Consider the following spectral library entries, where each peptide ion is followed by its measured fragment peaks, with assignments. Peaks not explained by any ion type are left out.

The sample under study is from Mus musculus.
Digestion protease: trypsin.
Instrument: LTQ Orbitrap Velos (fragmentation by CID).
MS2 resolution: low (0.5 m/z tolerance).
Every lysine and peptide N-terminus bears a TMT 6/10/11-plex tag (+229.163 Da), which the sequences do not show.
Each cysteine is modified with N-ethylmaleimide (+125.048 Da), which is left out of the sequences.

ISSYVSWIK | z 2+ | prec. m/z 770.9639
376.3 [100%][y1]  680.3 [70%][b4]  866.4 [49%][b6]  489.4 [48%][y2]  315.3 [46%][a1]  1198.7 [39%][y8]
675.4 [37%][y3]  1165.7 [36%][b8]  1024.7 [34%][y6]  377.3 [31%][y1 M+1]
Probability correct: 0.99